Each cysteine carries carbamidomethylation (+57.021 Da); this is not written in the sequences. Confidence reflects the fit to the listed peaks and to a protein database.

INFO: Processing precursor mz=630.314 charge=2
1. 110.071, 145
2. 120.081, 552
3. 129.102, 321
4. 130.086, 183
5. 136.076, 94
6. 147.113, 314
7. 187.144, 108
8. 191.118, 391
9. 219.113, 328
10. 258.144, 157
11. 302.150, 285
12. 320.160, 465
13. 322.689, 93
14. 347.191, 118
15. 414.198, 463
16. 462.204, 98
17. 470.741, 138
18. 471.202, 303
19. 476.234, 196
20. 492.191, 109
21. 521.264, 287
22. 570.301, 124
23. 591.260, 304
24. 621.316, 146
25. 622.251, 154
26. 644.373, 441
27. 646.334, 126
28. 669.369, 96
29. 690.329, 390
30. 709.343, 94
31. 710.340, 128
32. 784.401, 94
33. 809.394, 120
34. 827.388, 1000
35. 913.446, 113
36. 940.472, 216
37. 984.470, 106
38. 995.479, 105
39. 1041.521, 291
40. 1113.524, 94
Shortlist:
1. AFTIHVDEAEK (99%)
Mods: none | Chemical formula: C56H86N14O19 | Monoisotopic mass: 1258.6194 Da | Explained intensity: 79% | Bonds covered: 9 of 10 | From protein: Cyclin-A2 (CCNA2, P20248) | Taxon: Homo sapiens | Stretches of unproven order: A1-F2
Matched peaks:
110.07  H immonium
120.08  F immonium
129.10  y1-H2O+
130.09  y1-NH3+
147.11  y1+
191.12  a2+
219.11  b2+
258.14  y2-H2O+
302.15  b3-H2O+
320.16  b3+
347.19  y3+
414.20  y7++
470.74  y8++
476.23  y4+
521.26  y9++
570.30  b5+
591.26  y5+
621.32  prec-H2O++
669.37  b6+
690.33  y6+
784.40  b7+
827.39  y7+
913.45  b8+
940.47  y8+
984.47  b9+
1041.52  y9+
1113.52  b10+

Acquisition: The sample analysed here came from Homo sapiens. The technique used to fragment the peptides was HCD.